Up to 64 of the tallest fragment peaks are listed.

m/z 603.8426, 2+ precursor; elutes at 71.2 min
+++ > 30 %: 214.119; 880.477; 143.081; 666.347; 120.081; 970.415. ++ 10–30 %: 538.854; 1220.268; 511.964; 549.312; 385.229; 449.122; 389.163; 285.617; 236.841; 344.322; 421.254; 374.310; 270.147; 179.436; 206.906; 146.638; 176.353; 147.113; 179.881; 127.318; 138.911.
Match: AAAITLFGDSLK [0.90]
Mods: none; Theoretical neutral mass: 1205.6656 Da; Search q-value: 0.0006; Organism: Candidatus Thiodictyon; Order not fixed by the main ion series: T5-L6, F7-L11
Assignments:
| m/z | ion |
|---|---|
| 147.113 | y1 |
| 666.347 | y6 |
| 880.477 | y8 |
| 143.081 | b2 |
| 214.119 | b3 |
| 120.081 | imm F |

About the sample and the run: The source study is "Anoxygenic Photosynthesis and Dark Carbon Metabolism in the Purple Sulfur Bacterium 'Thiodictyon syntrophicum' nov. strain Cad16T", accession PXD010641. The sample derives from Candidatus Thiodictyon syntrophicum str. Cad16. The sample: strain: Cad16T; genome: GCA_002813775.1; material: cells from in situ dialysis bag culture; medium: autotrophic Pfennig's medium II; setting: Lake Cadagno chemocline, in situ. Proteins were cut into peptides with trypsin. Instrument: Q Exactive (fragmentation by HCD).